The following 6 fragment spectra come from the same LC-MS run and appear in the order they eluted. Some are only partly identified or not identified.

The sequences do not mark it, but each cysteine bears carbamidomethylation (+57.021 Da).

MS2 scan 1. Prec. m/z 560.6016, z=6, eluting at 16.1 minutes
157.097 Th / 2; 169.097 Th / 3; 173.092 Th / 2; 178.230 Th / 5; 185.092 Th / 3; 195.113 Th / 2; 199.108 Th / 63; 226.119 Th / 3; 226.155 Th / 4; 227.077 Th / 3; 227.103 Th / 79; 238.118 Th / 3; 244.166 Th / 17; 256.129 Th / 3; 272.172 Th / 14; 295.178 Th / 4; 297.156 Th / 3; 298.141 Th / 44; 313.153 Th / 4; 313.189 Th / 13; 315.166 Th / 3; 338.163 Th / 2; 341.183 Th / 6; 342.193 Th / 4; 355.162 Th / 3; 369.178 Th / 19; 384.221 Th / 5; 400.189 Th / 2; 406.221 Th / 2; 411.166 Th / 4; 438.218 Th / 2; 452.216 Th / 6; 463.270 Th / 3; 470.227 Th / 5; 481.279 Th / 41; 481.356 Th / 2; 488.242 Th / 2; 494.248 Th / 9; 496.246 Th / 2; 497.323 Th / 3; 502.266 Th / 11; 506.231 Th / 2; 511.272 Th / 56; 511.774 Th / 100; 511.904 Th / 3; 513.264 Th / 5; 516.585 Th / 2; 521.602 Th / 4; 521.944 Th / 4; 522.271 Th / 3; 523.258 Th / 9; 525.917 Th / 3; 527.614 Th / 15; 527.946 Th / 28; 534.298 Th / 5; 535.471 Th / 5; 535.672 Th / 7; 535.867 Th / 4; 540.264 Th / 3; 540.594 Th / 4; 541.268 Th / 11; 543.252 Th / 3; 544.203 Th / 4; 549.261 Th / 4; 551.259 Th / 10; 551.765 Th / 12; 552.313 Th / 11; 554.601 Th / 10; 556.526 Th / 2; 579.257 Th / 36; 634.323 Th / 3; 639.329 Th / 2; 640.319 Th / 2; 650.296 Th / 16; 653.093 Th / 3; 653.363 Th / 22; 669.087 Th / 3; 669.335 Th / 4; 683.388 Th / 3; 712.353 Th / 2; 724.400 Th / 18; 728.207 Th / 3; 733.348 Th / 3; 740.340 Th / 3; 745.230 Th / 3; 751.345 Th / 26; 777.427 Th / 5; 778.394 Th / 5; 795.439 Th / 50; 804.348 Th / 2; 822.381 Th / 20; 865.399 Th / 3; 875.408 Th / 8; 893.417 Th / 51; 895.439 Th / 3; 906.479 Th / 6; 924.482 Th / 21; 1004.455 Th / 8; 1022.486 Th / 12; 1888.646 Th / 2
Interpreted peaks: y3-H3PO4++ 157.097, internal-AP 169.097, internal-AT 173.092, internal-PS 185.092, internal-PP 195.113, internal-PT 199.108, internal-QP 226.119, y2-H2O 226.155, internal-PE 227.103, internal-APS-H2O 238.118, y2 244.166, internal-APS 256.129, internal-EAP 298.141, y3-H3PO4 313.189, internal-AATA 315.166, internal-ATAP 341.183, internal-PEAA 369.178, y3 411.166, internal-PEAAT 470.227, y5-H3PO4 481.279, y11-H3PO4++ 511.272, internal-PEAATA 541.268, y11-H2O++ 551.259, y11-H2O++ isotope 551.765, y6-H3PO4 552.313, y5 579.257, y6 650.296, y7-H3PO4 653.363, y8-H3PO4 724.400, y7 751.345, y9-H3PO4 795.439, y8 822.381, y9-H2O 875.408, y9 893.417, y10-H3PO4 924.482, y10-H2O 1004.455
Top candidate: [-17.0265]-QEAPSTKGPDPEPTQPGTVKNPPEAATAPAS[+79.9663]PK
P(correct): 0.90

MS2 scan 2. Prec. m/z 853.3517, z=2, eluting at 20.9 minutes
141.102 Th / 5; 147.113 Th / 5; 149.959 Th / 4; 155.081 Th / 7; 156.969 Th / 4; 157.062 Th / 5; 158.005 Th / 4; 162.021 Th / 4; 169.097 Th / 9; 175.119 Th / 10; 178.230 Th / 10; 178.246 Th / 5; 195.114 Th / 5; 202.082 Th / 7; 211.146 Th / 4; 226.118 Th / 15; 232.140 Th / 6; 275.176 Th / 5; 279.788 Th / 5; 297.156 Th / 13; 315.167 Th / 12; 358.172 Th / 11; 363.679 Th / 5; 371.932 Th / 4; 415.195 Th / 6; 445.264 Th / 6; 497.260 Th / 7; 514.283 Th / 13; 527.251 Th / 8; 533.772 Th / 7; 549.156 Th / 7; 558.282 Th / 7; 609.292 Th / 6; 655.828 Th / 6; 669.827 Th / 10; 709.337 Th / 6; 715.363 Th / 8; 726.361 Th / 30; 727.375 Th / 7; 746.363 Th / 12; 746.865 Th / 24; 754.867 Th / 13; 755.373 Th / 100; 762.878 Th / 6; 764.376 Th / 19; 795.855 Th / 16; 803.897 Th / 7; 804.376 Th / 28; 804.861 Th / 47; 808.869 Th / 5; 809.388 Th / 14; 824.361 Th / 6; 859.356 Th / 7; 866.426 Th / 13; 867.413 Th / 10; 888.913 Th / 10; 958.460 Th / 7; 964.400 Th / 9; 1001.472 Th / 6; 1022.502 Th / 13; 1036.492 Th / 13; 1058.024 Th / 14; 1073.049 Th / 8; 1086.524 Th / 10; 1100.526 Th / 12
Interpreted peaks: y1 175.119, b2 202.082, y2 232.140, b3-H2O 297.156, b3 315.167, y4 445.264, y5-H3PO4 514.283, b5-H2O 527.251, y7-H3PO4 726.361, y9-H3PO4 964.400
Top candidate: NSLETVGT[+79.9663]PDS[+79.9663]GRGR
P(correct): 0.95

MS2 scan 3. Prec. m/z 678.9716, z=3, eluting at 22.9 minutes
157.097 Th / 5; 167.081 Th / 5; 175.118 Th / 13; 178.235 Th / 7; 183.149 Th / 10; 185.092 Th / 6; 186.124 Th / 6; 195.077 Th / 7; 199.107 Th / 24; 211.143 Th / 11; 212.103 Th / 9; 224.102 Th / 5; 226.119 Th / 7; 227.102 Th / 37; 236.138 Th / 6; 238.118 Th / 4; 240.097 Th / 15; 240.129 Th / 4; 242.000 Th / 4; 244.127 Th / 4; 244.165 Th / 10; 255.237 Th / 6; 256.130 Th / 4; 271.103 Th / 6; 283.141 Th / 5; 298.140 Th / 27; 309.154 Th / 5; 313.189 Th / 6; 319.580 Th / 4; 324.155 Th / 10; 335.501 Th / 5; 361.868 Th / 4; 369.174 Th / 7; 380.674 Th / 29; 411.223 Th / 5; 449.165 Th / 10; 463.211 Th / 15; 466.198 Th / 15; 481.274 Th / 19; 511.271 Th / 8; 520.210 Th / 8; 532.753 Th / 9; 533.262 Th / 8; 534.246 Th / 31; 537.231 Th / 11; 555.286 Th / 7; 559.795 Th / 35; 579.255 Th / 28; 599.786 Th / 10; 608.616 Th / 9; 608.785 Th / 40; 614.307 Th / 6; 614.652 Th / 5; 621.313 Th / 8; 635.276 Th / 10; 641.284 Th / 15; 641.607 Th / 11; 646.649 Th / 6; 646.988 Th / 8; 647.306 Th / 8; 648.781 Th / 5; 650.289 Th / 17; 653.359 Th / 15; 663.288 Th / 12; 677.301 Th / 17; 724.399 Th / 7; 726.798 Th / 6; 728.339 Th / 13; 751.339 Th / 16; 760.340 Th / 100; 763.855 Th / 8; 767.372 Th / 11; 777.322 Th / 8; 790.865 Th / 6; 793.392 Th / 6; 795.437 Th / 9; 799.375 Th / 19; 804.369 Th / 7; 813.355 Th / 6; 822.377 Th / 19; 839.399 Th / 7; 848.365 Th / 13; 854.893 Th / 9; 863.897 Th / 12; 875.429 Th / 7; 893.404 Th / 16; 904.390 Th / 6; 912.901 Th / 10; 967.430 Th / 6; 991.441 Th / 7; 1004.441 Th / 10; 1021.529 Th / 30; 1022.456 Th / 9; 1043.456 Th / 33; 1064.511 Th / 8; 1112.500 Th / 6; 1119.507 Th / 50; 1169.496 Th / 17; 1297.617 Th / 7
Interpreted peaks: y1 175.118, a2 183.149, b2 211.143, internal-AAT-H2O 226.119, internal-AAT 244.127, internal-PEA 298.140, internal-PEAA 369.174, y7++ 380.674, b4 411.223, y4 463.211, y5 534.246, y6 663.288, y14++ 726.798, y15-H3PO4++ 728.339, b15++ 751.339, y7 760.340, y16-H3PO4++ 763.855, y15++ 777.322, y17-H3PO4++ 799.375, y17++ 848.365, y18-H3PO4++ 863.897, y10 1043.456, y12-H3PO4 1169.496
Top candidate: LPEAATGKGS[+79.9663]PGEPEAGACR
P(correct): 0.99

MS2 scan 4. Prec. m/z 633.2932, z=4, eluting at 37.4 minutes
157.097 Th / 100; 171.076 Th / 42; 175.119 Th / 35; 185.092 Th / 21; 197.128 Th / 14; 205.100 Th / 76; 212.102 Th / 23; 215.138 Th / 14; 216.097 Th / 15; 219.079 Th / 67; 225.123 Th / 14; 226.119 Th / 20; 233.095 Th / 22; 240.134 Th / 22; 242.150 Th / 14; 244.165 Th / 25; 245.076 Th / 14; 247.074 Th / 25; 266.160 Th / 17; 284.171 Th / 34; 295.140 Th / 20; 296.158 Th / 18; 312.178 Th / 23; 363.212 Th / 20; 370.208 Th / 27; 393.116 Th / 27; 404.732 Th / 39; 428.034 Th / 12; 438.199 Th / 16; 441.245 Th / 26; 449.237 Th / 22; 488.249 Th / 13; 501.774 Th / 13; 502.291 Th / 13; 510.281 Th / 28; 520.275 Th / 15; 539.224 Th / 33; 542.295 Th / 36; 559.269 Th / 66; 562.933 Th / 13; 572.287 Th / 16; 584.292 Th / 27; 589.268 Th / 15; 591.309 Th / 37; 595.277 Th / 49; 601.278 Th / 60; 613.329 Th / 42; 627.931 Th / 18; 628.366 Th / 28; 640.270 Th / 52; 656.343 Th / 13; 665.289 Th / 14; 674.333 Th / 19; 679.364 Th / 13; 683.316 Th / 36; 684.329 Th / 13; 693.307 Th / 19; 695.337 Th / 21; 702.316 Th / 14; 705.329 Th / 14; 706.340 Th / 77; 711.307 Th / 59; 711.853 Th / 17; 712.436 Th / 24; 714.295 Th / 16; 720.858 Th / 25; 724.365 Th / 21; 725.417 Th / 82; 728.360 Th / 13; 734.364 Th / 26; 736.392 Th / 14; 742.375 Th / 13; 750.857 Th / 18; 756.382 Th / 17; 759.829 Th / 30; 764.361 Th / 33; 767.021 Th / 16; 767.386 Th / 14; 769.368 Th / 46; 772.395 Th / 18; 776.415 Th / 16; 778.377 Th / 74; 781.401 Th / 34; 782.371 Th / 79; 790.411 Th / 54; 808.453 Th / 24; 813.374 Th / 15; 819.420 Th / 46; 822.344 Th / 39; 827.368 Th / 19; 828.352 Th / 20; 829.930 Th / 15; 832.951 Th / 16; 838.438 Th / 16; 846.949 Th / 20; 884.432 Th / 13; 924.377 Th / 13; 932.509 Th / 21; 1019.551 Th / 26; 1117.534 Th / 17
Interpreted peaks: y1 175.119, a2 205.100, y3++ 225.123, b2 233.095, y5++ 296.158, y2 312.178, y3 449.237, y4 520.275, y5 591.309, y6 706.340, y13-H3PO4++ 750.857, y7 819.420, y8 932.509
Top candidate: TMTNNLEKNS[+79.9663]QEQLLDAAHHR
P(correct): 0.90
Other contenders: TMT[+79.9663]NNLEKNSQEQLLDAAHHR 0.10
The peaks do not settle the modification site.

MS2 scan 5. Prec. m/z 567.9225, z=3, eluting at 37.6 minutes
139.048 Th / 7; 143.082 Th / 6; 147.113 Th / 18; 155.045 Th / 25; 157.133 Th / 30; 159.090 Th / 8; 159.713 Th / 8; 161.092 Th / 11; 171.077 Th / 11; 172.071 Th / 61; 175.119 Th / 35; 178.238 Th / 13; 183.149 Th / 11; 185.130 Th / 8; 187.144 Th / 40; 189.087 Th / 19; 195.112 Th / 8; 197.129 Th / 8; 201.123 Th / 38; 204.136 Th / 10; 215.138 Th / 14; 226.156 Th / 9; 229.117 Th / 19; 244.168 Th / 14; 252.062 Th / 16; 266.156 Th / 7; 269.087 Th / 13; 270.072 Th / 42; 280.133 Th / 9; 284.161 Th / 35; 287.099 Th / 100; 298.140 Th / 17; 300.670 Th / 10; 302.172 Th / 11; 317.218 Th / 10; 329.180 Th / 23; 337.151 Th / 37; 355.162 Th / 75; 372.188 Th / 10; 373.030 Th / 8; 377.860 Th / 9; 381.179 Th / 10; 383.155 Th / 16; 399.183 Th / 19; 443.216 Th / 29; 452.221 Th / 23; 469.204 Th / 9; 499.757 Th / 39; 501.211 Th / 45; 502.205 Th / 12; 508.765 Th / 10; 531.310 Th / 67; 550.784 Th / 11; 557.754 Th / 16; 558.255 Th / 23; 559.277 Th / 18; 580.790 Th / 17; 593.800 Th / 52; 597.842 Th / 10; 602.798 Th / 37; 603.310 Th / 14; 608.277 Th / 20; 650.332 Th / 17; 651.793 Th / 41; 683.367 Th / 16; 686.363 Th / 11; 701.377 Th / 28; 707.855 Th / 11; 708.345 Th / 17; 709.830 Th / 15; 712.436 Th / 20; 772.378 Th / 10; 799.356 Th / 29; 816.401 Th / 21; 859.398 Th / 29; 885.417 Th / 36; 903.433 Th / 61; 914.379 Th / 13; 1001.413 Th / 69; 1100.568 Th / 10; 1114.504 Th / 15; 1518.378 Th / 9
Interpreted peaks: b2-NH3 155.045, internal-ST-CO 161.092, internal-ST-H2O 171.077, b2 172.071, y1 175.119, internal-TI-CO 187.144, internal-ST 189.087, internal-TI-H2O 197.129, internal-LS 201.123, internal-TI 215.138, internal-DL 229.117, y4++ 266.156, b3-H2O 269.087, b3-NH3 270.072, internal-LST-H2O 284.161, b3 287.099, y5-H3PO4++ 300.670, internal-LST 302.172, b4-NH3 383.155, y8-H3PO4++ 452.221, b5-H2O 469.204, y8++ 501.211, y9-H3PO4++ 508.765, y4 531.310, y9++ 557.754, y11-H3PO4++ 602.798, y10++ 608.277, y11++ 651.793, y6-H3PO4 701.377, y12++ 708.345, y6 799.356, y7-H3PO4 816.401, y8-H3PO4 903.433, y7 914.379, y8 1001.413, y9 1114.504
Top candidate: GNDLSTISDTS[+79.9663]PMKR
P(correct): 0.95

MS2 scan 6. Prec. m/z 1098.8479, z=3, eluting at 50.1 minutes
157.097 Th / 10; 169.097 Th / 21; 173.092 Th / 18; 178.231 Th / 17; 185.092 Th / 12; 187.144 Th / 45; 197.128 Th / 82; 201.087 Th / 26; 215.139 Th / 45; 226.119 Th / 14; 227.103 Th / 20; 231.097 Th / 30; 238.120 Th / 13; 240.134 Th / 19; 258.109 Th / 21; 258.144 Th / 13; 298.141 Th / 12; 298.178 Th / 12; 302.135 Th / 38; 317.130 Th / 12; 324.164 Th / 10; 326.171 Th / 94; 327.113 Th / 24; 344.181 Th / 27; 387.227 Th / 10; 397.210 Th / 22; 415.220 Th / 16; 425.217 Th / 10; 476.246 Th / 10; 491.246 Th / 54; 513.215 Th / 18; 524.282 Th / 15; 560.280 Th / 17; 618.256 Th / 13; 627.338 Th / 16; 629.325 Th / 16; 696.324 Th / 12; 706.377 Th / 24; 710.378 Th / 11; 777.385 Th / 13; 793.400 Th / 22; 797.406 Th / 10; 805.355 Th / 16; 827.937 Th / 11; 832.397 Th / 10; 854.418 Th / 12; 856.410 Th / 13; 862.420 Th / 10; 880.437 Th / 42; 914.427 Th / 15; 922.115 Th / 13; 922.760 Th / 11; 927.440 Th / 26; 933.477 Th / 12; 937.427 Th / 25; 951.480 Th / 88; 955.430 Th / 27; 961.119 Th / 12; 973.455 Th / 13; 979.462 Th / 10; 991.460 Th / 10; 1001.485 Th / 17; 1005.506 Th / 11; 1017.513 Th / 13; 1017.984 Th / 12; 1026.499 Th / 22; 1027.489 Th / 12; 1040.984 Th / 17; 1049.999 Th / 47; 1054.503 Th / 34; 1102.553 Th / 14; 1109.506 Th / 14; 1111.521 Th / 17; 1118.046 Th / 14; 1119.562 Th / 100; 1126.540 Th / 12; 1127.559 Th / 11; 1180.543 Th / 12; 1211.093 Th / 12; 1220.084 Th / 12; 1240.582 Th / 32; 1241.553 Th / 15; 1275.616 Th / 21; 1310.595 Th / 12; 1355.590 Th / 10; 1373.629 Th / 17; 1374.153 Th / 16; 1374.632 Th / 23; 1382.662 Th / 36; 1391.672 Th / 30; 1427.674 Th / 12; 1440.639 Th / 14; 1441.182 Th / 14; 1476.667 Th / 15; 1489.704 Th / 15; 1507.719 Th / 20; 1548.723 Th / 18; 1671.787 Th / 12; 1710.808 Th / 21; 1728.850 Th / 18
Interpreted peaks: internal-VG 157.097, internal-AP 169.097, internal-EA-CO 173.092, internal-PS 185.092, a2 187.144, b2-H2O 197.128, internal-EA 201.087, b2 215.139, internal-TE 231.097, internal-PAA 240.134, internal-QE 258.109, y2-H2O 258.144, internal-EAP 298.141, internal-TEA 302.135, internal-SHV 324.164, b3-H2O 326.171, b3 344.181, y7++ 397.210, b4 415.220, internal-SISH 425.217, y9++ 476.246, y4 491.246, y11++ 560.280, internal-PSCSVS 618.256, y6 706.377, y7 793.400, y8-H2O 862.420, y8 880.437, b9-H2O 927.440, y9-H2O 933.477, y9 951.480, y21-H3PO4++ 1026.499, y11-NH3 1102.553, y11 1119.562, y23-H3PO4++ 1126.540, b11-H2O 1127.559, y13-H3PO4 1275.616, y13-H2O 1355.590, y28-H3PO4++ 1391.672, y28++ 1440.639, b15-H2O 1507.719, y17-H3PO4 1671.787, y18-H3PO4 1728.850
Top candidate: LTEAPSCSVSISHVGPIADSS[+79.9663]PAASSSKSQEK
P(correct): 0.75
Other contenders: LTEAPSCSVSISHVGPIADS[+79.9663]SPAASSSKSQEK 0.10
The peaks do not settle the modification site.

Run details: Sample from Mus musculus. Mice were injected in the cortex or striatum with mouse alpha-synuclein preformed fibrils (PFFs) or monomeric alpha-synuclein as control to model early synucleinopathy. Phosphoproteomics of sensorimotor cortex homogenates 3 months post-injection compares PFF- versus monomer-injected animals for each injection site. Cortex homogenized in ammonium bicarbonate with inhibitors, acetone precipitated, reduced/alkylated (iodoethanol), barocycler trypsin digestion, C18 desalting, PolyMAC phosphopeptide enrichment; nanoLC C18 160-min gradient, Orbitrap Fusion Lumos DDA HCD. Sample conditions: strain: C57; material: sensorimotor cortex homogenate; treatment: alpha-synuclein preformed fibrils; time: 3 months post-injection; extract: phosphopeptide enrichment (PolyMAC). Protease for the digest: trypsin. Spectra from Orbitrap Fusion Lumos, fragmentation method HCD.